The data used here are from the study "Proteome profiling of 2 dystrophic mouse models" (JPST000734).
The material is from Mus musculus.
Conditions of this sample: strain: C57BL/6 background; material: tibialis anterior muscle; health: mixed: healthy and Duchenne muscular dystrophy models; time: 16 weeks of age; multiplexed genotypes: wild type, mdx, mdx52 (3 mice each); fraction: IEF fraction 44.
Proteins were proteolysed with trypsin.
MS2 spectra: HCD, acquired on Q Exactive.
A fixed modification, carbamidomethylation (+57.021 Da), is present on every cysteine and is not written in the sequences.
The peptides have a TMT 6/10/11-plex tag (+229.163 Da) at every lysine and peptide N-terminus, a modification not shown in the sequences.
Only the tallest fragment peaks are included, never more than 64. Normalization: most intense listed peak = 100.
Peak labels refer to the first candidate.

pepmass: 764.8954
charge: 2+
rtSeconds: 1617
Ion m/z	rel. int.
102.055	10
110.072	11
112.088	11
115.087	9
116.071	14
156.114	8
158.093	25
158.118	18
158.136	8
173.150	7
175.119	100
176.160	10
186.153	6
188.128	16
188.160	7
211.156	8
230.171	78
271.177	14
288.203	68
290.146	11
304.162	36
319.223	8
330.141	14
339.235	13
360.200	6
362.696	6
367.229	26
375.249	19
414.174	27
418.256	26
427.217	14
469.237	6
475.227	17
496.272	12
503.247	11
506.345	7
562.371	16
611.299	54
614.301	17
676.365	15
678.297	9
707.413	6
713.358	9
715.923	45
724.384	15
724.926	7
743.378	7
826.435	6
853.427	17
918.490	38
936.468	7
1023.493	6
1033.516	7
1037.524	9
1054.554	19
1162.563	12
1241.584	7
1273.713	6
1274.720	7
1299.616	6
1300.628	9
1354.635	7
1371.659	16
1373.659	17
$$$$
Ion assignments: 102.055 = imm E, 110.072 = imm H, 112.088 = imm R-NH3, 158.093 = y1-NH3, 175.119 = y1, 230.171 = tag ion, 271.177 = y2-NH3, 288.203 = y2, 339.235 = a1, 367.229 = b1, 427.217 = b5²⁺, 496.272 = b2, 611.299 = b3, 676.365 = y6, 724.384 = b4, 853.427 = b5, 918.490 = y8, 936.468 = b6-H2O, 1023.493 = b7-H2O, 1033.516 = y9, 1162.563 = y10, 1241.584 = b9
Sequence: HEDLETSAELR, probability 0.99
Modified residues: only the fixed ones; Protein: Titin (Ttn, A2ASS6); Species: Mus musculus; Order not shown by the fragments: T6-E9